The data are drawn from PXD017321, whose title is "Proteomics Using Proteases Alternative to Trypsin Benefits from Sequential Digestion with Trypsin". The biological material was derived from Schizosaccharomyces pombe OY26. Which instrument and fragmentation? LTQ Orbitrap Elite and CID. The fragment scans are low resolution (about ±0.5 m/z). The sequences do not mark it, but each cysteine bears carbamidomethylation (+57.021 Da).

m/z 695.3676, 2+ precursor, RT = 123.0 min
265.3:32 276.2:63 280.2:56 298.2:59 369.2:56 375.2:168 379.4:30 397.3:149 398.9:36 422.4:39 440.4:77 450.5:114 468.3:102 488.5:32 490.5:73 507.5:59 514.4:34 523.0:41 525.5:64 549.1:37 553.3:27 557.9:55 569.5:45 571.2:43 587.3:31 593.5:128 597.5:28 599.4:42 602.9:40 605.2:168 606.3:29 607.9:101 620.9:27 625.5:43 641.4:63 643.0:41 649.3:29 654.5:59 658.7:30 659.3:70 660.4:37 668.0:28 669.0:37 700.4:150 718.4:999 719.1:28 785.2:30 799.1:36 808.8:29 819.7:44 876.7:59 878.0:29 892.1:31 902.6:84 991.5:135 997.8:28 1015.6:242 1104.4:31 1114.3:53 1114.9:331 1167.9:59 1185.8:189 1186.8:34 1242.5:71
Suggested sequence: TAIIDGFPSIVAGE
Conf.: almost certain
Mods: none; Molecular formula: C63H100N14O21; Calculated monoisotopic mass: 1388.7187 Da; Precursor mass error: +1.4 ppm; Backbone bonds with an ion: 8 of 13; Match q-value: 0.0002; Species: Schizosaccharomyces pombe; Precursor neutral mass: 1388.721 Da
Fragment annotation:
276.2	y3
375.2	y4
488.5	y5
991.5	y10
514.4	b5
571.2	b6
718.4	b7
902.6	b9
1015.6	b10
1114.9	b11
1185.8	b12
654.5	y7-18
553.3	b6-18
700.4	b7-18
1186.8	b12 iso1